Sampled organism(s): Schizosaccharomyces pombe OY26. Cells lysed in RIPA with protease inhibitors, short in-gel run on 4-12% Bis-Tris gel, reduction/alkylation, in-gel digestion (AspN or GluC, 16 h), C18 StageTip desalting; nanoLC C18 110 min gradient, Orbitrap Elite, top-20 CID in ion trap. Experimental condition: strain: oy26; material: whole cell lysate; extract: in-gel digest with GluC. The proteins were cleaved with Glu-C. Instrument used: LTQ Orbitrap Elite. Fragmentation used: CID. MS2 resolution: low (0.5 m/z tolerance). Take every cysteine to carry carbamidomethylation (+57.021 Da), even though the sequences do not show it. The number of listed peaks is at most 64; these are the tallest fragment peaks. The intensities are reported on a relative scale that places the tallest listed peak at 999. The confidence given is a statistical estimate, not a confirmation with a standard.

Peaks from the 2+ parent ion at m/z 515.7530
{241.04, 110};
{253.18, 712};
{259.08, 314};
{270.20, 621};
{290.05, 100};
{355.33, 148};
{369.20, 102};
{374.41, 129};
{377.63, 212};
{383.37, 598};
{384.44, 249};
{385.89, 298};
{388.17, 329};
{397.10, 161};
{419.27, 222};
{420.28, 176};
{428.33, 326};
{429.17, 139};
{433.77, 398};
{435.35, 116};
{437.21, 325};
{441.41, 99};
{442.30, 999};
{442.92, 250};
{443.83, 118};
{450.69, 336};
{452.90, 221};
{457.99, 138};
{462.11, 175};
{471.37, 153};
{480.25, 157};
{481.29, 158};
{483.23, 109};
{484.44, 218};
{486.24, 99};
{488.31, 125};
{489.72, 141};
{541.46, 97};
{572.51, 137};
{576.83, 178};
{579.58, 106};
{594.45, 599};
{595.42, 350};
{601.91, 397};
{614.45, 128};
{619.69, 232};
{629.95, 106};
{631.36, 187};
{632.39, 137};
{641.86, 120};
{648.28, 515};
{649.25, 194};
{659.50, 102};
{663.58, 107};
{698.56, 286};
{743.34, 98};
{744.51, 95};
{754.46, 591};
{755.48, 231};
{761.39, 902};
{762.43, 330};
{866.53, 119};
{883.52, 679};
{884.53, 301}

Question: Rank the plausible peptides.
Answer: LRLPNCEE (0.99)

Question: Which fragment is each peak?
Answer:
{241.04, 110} unknown;
{253.18, 712} unknown;
{259.08, 314} unknown;
{270.20, 621} b2;
{290.05, 100} unknown;
{355.33, 148} a3;
{369.20, 102} unknown;
{374.41, 129} unknown;
{377.63, 212} unknown;
{383.37, 598} b3;
{384.44, 249} unknown;
{385.89, 298} unknown;
{388.17, 329} unknown;
{397.10, 161} unknown;
{419.27, 222} unknown;
{420.28, 176} unknown;
{428.33, 326} unknown;
{429.17, 139} unknown;
{433.77, 398} unknown;
{435.35, 116} unknown;
{437.21, 325} y3;
{441.41, 99} unknown;
{442.30, 999} b7++;
{442.92, 250} unknown;
{443.83, 118} unknown;
{450.69, 336} unknown;
{452.90, 221} unknown;
{457.99, 138} unknown;
{462.11, 175} unknown;
{471.37, 153} unknown;
{480.25, 157} unknown;
{481.29, 158} unknown;
{483.23, 109} unknown;
{484.44, 218} unknown;
{486.24, 99} unknown;
{488.31, 125} unknown;
{489.72, 141} unknown;
{541.46, 97} unknown;
{572.51, 137} unknown;
{576.83, 178} unknown;
{579.58, 106} unknown;
{594.45, 599} b5;
{595.42, 350} unknown;
{601.91, 397} unknown;
{614.45, 128} unknown;
{619.69, 232} unknown;
{629.95, 106} unknown;
{631.36, 187} unknown;
{632.39, 137} unknown;
{641.86, 120} unknown;
{648.28, 515} y5;
{649.25, 194} y5 M+1;
{659.50, 102} unknown;
{663.58, 107} unknown;
{698.56, 286} unknown;
{743.34, 98} y6-H2O;
{744.51, 95} unknown;
{754.46, 591} b6;
{755.48, 231} b6 M+1;
{761.39, 902} y6;
{762.43, 330} y6 M+1;
{866.53, 119} b7-NH3;
{883.52, 679} b7;
{884.53, 301} b7 M+1

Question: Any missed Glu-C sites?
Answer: 1 in total, after E7.

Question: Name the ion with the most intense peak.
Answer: The annotation at m/z 442.30 is b7++, which stands for the first 7 residues (LRLPNCE), charge 2+.

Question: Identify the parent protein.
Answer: Uncharacterized J domain-containing protein C17A3.05c (pi041, O13633), residues 381 to 388.